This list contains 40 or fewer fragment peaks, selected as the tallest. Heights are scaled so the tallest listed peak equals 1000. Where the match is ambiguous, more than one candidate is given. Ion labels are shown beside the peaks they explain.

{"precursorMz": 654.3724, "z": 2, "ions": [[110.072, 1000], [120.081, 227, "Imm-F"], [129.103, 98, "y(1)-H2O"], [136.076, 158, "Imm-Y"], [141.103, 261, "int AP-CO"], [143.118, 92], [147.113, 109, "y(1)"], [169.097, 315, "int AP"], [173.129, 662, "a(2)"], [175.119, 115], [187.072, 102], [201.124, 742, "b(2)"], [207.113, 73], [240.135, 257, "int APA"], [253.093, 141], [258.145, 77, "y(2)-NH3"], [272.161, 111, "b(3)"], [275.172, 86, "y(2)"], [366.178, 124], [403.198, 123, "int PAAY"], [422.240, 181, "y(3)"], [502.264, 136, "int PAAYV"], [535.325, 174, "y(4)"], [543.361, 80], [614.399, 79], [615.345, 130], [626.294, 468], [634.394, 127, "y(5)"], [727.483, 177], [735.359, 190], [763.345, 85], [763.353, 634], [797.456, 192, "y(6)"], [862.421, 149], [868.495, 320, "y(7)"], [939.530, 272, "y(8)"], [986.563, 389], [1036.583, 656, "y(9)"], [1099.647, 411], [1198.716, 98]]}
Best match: SLAPAAYVLFQK
Certainty: 0.99
Not ruled out: -
Modified residues: none; Backbone bonds with an ion: 10 of 11; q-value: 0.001; Species: Streptomyces rimosus; Precursor neutral mass: 1306.730 Da; Order not shown by the fragments: S1-L2

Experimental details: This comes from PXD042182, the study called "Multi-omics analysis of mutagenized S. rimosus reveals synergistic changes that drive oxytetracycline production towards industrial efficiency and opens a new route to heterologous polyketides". The sample was sourced from Streptomyces rimosus subsp. rimosus. Recorded for this sample: material: cells. The proteins underwent trypsin digestion. MS/MS acquired on Q Exactive HF. Note that fragments of known charge are reported as if singly charged.